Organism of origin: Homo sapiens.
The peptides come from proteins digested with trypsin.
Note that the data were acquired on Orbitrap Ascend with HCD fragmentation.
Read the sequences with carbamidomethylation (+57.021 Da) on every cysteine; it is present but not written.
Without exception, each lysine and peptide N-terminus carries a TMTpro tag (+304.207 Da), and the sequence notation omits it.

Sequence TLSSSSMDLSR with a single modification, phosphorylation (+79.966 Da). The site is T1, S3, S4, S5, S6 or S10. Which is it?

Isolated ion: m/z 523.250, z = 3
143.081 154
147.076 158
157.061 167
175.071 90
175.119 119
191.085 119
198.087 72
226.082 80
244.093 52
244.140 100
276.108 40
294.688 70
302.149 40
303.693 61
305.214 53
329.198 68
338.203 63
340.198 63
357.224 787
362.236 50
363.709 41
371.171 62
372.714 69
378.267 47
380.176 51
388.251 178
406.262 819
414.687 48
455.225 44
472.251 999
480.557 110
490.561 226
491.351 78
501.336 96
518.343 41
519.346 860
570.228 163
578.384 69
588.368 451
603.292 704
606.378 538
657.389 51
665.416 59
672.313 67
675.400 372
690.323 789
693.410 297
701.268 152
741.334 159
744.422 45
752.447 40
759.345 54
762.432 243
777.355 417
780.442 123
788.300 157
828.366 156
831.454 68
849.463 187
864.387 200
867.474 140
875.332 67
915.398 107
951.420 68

S10 is the site: TLSSSSMDLS[Phospho]R. The site that agrees with y4 at 570.228, y5 at 701.268 and b6 at 867.474 is S10 and not S6. Ion evidence (y4 at 570.228, y5 at 701.268 and y6 at 788.300) fits S10, not S5. For y4 at 570.228, b4 at 693.410 and y6 at 788.300, S10 gives a match and placement on S4 gives none.

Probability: 0.99
Fragment annotation: 472.251 [y4-98], 519.346 [b2], 406.262 [b1], 690.323 [y6-98], 357.224 [y3-98], 603.292 [y5-98], 606.378 [b3], 588.368 [b3-18], 777.355 [y7-98], 675.400 [b4-18], 693.410 [b4], 762.432 [b5-18], 864.387 [y8-98], 849.463 [b6-18], 157.061 [SS-18 internal], 570.228 [y4], 147.076 [SS-28 internal], 788.300 [y6], 701.268 [y5], 867.474 [b6], 780.442 [b5], 175.119 [y1], 244.140 [y2-98], 501.336 [b2-18], 175.071 [SS internal], 491.351 [a2], 578.384 [a3], 951.420 [y9-98], 875.332 [y7], 665.416 [a4], 305.214 [whole tag], 378.267 [a1], 752.447 [a5], 302.149 [y5-98^2]